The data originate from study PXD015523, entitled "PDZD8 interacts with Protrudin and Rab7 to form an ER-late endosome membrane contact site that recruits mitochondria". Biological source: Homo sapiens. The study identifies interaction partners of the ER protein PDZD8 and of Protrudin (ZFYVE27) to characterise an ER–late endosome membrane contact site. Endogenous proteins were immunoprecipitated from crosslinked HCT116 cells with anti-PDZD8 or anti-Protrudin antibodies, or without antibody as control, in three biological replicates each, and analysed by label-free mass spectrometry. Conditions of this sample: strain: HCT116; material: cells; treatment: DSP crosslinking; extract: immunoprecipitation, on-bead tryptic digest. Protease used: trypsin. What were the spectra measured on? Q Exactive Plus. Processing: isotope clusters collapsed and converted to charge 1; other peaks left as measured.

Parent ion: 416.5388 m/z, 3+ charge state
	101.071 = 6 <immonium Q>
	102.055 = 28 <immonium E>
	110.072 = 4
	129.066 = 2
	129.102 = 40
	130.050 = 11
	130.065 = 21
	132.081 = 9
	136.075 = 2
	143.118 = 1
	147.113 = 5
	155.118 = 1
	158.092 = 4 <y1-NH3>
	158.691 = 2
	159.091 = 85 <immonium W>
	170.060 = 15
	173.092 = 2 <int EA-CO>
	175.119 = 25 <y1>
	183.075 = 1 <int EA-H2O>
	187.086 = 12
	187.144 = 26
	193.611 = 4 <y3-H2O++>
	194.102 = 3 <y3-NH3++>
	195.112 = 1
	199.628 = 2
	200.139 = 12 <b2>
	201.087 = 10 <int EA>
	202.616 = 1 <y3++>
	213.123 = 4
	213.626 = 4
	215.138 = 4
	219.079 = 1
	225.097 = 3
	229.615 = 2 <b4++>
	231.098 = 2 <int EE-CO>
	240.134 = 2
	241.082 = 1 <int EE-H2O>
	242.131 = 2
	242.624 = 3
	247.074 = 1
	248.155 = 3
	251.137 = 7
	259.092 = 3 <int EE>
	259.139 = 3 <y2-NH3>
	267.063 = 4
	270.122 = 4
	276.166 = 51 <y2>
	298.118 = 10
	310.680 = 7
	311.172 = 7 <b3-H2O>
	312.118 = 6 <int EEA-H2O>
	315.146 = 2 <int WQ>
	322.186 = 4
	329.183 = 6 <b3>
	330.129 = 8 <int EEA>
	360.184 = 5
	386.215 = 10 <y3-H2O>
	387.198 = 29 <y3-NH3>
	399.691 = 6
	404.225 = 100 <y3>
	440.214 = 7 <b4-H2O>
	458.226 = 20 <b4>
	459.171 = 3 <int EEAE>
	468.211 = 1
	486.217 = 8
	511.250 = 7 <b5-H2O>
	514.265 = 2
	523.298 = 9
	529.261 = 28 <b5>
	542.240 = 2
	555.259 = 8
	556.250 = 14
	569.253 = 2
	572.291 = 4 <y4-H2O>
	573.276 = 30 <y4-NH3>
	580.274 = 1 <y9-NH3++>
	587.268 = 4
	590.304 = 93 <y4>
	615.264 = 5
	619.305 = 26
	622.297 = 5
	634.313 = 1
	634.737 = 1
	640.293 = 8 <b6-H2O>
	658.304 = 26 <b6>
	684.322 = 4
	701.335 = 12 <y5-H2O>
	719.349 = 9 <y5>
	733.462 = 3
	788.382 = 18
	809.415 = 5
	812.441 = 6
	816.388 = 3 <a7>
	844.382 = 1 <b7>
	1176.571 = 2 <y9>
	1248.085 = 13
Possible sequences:
- AKEEAEWQTR: almost certain
Molecular formula: C53H82N16O19
Calculated monoisotopic mass: 1246.5942 Da
Mass error: +0.3 ppm
Explained intensity: 64%
Bonds covered: 9 of 9
Taxon: Homo sapiens
Neutral mass: 1246.595 Da
Order not shown by the fragments: none